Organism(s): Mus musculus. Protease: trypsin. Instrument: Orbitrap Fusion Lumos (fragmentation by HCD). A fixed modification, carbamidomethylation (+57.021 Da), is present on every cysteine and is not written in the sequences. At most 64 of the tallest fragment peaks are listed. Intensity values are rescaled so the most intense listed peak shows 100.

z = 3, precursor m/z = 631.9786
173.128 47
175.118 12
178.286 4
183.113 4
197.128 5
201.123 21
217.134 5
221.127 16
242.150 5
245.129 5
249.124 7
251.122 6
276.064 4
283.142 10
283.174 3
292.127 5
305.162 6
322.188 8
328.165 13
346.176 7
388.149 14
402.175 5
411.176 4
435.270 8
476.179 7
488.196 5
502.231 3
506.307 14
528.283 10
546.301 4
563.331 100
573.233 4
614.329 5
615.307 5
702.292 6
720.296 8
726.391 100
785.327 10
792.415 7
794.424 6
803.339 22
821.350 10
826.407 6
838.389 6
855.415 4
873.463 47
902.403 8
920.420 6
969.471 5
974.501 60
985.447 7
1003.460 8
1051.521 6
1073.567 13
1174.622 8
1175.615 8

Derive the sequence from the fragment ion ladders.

The precursor at m/z 631.9786, charge 3+, has a neutral mass of 1892.914 Da.

y series from the C-terminal end, starting value H2O + H+ (19.018):
y1 175.118: +156.100 = R
y2 322.188: +147.070 = F
y3 435.270: +113.082 = L/I
y4 506.307: +71.037 = A
y5 563.331: +57.024 = G
y6 726.391: +163.060 = Y
y7 873.463: +147.072 = F
y8 974.501: +101.038 = T
y9 1073.567: +99.066 = V
y10 1174.622: +101.055 = T
Final y -> MH+: 719.30 = a gap (residues unknown)

b series | from N-terminus | start H+ (1.007):
b2 201.123: +200.116 = a gap consistent with L/I + S, or T + V
b4 476.179: +275.056 = a gap consistent with C(+57.02) + D
b5 573.233: +97.054 = P
b6 720.296: +147.063 = F
b7 821.350: +101.054 = T
b8 920.420: +99.070 = V

What the steps support is <gap 200.116><gap 275.056>PFTVTFYGALFR; they leave the rest open. Read L as L or I.

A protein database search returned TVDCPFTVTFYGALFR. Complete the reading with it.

200.116 Da is TV, whose residues add up to 200.116.
275.056 Da is DC[Carbamidomethyl], whose residues add up to 275.058.
Total: 1892.913 Da calculated, 1892.914 Da from the precursor.

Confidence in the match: high
Peaks accounted for: 175.118 y1 | 322.188 y2 | 435.270 y3 | 506.307 y4 | 563.331 y5 | 726.391 y6 | 873.463 y7 | 974.501 y8 | 1073.567 y9 | 1174.622 y10 | 201.123 b2 | 476.179 b4 | 573.233 b5 | 720.296 b6 | 821.350 b7 | 920.420 b8 | 305.162 y2-NH3 | 546.301 y5-NH3 | 528.283 y9-H2O(2+) | 838.389 y14-H2O(2+) | 183.113 b2-H2O | 702.292 b6-H2O | 803.339 b7-H2O | 902.403 b8-H2O | 1003.460 b9-H2O | 173.128 a2 | 217.134 internal PF-CO | 221.127 internal FT-CO | 242.150 internal GAL | 245.129 internal PF | 249.124 internal FT | 276.064 internal DC | 292.127 internal YGA | 328.165 internal PFT-H2O | 346.176 internal PFT | 1175.615 y10 M+1